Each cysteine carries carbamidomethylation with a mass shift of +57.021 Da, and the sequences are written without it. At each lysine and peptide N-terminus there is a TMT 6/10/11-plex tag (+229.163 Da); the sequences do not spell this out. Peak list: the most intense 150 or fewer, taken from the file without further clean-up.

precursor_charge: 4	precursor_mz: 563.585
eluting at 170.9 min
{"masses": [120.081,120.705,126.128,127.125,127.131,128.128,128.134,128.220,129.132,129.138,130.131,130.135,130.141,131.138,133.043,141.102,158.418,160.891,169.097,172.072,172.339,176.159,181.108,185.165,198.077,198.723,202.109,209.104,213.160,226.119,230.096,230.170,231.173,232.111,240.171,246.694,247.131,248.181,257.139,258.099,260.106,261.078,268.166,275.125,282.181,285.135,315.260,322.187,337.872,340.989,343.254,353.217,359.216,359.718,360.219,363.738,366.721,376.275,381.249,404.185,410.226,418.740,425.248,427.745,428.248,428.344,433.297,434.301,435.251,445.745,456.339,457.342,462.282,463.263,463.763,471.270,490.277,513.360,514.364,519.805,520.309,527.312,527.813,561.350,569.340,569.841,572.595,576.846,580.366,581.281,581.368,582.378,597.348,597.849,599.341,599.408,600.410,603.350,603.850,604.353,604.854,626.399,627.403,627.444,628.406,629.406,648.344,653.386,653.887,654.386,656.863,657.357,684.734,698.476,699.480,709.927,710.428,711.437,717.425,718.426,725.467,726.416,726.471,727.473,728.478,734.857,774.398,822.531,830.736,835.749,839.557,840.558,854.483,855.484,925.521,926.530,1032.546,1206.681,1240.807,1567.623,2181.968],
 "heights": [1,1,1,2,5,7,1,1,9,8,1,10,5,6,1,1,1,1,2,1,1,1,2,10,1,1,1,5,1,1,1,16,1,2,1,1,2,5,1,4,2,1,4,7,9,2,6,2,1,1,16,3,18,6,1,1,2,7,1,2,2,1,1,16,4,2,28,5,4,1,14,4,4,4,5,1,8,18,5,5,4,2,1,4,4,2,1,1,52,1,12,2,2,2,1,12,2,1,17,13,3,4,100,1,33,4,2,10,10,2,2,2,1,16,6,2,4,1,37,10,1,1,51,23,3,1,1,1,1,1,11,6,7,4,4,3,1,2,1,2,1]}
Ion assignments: no ion series assigned
Top candidate: not identified

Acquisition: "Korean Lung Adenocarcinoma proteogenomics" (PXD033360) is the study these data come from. Organism(s): Homo sapiens. Sample conditions: material: lung tissue; clinical group: never-smoker lung adenocarcinoma without EGFR or ALK alteration; extract: tryptic peptides, high-pH reversed-phase fraction, global proteome; fraction: 23. The digesting enzyme was trypsin. MS instrument: Q Exactive | fragmentation: HCD.